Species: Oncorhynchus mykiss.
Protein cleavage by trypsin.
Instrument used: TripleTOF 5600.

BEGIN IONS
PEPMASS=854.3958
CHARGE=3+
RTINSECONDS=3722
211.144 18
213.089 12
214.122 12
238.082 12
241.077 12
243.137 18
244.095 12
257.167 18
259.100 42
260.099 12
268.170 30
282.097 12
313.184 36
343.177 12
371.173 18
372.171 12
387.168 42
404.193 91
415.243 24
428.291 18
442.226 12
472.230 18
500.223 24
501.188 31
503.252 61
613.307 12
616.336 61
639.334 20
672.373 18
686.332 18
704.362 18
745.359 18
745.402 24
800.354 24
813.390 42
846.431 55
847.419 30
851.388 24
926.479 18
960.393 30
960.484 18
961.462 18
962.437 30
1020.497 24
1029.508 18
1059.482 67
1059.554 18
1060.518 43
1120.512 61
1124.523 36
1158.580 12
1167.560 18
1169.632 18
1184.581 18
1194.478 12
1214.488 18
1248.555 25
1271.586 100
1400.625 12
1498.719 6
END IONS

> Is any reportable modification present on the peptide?
Yes. Present: carbamidomethylation on C13.

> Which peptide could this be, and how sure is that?
IAQLEEELEEEQC(cam)NTELVNDR - confident

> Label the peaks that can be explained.
404.193: y3
616.336: y5
503.252: y4
1120.512: y9
846.431: y7
387.168: y3-NH3
813.390: b7
313.184: b3
1248.555: y10
960.484: y8
472.230: y8-NH3++
926.479: b8
1167.560: b10-NH3
1184.581: b10
442.226: internal AQLE

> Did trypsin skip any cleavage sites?
No.

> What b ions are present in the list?
b3, b7, b8 and b10.